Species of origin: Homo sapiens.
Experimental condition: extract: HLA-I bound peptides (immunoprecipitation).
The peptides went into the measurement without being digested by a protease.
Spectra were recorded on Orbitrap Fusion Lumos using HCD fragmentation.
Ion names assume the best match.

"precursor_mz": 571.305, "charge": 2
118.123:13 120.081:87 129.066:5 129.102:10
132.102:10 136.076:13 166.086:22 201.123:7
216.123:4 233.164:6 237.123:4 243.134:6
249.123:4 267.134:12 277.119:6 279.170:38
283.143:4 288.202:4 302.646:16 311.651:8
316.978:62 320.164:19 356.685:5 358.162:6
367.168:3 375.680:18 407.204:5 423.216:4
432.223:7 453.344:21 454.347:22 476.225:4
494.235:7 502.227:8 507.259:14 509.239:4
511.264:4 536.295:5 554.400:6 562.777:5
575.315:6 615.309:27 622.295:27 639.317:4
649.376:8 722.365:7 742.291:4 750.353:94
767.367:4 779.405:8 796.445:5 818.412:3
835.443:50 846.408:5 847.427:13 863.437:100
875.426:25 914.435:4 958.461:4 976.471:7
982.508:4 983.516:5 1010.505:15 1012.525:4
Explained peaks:
120.081  Imm-F
132.102  y1
136.076  Imm-Y
279.170  y2
302.646  b5-H2O^2+
311.651  b5^2+
367.168  b6-NH3^2+
375.680  b6^2+
407.204  b3
423.216  b7-H2O^2+
432.223  b7^2+
476.225  b4-H2O
494.235  b4
622.295  b5
750.353  b6
835.443  a7
846.408  b7-NH3
863.437  b7
982.508  a8
983.516  a8 M+1
1010.505  b8
Top hit: RSYSQQLFL (prob. 99%)
PTMs: none
Intensity explained: 55%
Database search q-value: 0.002
Protein's organism: Homo sapiens
Measured neutral mass: 1140.595 Da